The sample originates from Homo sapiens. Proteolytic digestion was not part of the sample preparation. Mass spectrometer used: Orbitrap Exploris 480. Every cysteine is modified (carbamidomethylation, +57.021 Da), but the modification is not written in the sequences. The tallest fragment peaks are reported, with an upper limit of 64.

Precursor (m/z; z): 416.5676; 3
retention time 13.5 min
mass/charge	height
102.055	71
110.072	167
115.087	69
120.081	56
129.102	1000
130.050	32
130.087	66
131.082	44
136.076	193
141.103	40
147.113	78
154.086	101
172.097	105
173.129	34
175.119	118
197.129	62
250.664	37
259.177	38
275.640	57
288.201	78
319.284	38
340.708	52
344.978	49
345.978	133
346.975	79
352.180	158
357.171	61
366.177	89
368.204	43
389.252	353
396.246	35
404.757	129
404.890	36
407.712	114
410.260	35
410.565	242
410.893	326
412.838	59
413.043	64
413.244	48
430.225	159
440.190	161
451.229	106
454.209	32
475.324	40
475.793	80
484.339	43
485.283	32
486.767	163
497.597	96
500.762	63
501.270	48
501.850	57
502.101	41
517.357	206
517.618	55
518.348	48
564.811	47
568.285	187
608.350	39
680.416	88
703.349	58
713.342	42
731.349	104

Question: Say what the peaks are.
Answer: Y immonium 136.076, y1 175.119, y4-17^2 250.664, y4^2 259.177, b5-18^2 275.640, y2 288.201, y5^2 340.708, b6-18^2 357.171, b6^2 366.177, y3 389.252, y6-17^2 396.246, y6^2 404.757, precursor-18^3 410.565, precursor-17^3 410.893, b7^2 430.225, b4 440.190, b5 568.285, y5 680.416, a6 703.349, b6-18 713.342, b6 731.349

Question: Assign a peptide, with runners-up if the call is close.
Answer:
1. (pyro)-QGRDKYKTLR (prob. 99%)